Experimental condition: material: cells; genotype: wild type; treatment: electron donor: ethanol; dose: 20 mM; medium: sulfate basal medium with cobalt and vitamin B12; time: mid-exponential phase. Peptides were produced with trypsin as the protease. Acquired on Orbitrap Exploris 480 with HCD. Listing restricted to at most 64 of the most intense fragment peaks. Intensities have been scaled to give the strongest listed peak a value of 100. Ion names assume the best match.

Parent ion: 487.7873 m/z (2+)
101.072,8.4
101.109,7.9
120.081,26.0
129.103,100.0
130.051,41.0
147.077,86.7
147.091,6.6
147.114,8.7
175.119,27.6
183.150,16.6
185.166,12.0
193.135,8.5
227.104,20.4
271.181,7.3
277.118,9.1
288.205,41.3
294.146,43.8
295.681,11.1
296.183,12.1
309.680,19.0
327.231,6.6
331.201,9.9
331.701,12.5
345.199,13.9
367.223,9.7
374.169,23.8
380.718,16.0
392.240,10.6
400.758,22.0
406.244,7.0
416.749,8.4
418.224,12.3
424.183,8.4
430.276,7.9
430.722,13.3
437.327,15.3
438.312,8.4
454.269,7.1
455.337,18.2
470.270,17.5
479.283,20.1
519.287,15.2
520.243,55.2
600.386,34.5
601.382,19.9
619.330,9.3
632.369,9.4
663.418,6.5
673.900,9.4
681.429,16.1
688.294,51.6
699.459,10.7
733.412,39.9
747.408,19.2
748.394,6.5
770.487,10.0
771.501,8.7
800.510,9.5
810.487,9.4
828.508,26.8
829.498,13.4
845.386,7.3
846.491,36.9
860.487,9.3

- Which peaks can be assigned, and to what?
  147.077 (y1), 294.146 (y2), 520.243 (y4), 747.408 (y6), 455.337 (b4), 681.429 (b6), 828.508 (b7), 130.051 (y1-17), 277.118 (y2-17), 437.327 (b4-18), 438.312 (b4-17), 663.418 (b6-18), 810.487 (b7-18), 406.244 (b7-17^2), 101.109 (a1), 800.510 (a7), 454.269 (internal KVPE), 101.072 (immonium Q), 120.081 (immonium F)

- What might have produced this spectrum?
  #1 KVKVPEFQ | good, 90%

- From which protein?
  Uncharacterized protein (C3Y92_09470, A0A4P6HQD8, Solidesulfovibrio carbinolicus), residues 131 to 138.